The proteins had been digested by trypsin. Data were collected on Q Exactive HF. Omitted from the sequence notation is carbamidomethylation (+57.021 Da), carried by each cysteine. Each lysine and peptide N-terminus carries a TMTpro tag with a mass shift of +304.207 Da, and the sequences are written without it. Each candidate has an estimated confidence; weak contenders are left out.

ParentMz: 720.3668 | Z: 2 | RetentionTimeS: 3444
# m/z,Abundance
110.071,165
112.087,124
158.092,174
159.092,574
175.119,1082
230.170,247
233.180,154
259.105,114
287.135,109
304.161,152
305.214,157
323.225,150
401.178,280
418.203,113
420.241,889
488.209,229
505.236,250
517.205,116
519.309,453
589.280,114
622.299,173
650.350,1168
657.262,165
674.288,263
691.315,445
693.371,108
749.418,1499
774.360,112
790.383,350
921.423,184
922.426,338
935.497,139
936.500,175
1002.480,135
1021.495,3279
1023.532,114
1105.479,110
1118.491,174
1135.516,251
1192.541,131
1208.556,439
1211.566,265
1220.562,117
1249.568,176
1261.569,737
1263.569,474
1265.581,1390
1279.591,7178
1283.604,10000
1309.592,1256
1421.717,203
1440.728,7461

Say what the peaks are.
m/z 112.087: immonium R-NH3
m/z 158.092: y1-NH3
m/z 159.092: immonium W
m/z 175.119: y1
m/z 287.135: y2-NH3
m/z 304.161: y2
m/z 305.214: intact tag
m/z 401.178: y3-NH3
m/z 418.203: y3
m/z 420.241: b1
m/z 488.209: y4-NH3
m/z 505.236: y4
m/z 519.309: b2
m/z 650.350: b3
m/z 674.288: y5-NH3
m/z 691.315: y5
m/z 749.418: b4
m/z 790.383: y6
m/z 921.423: y7
m/z 935.497: b5
m/z 1002.480: y8-H2O

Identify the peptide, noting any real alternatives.
DVMVWSNER
Confidence: 99%

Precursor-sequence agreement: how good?
The expected m/z is 720.3672, making the error -0.6 ppm.

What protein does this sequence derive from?
Liprin-alpha-3 (Ppfia3, Q91Z79), residues 1035 to 1043.